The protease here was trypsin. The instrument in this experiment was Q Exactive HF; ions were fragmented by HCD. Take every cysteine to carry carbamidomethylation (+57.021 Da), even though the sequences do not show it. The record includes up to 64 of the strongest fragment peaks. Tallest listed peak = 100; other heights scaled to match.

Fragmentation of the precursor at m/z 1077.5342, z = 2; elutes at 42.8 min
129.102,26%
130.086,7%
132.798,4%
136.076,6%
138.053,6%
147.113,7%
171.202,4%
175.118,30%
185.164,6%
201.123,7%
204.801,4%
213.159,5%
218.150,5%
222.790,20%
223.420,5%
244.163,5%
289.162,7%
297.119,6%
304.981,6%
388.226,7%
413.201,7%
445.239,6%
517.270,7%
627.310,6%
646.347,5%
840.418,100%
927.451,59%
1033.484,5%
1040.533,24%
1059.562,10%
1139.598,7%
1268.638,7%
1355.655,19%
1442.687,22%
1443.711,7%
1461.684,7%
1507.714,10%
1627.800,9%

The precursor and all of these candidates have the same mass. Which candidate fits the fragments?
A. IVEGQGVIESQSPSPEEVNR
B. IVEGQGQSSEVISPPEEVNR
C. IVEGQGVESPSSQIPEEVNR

The answer is IVEGQGQSSEVISPPEEVNR, option B. Match counts for b and y ions: 7 for A, 13 for B and 6 for C.

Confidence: high, 99%
Peaks accounted for: 175.12 -> y1; 185.16 -> a2; 201.12 -> internal-IS; 213.16 -> b2; 289.16 -> y2; 388.23 -> y3; 517.27 -> y4; 840.42 -> y7; 927.45 -> y8; 1040.53 -> y9; 1139.60 -> y10; 1268.64 -> y11; 1355.66 -> y12; 1442.69 -> y13; 1627.80 -> y15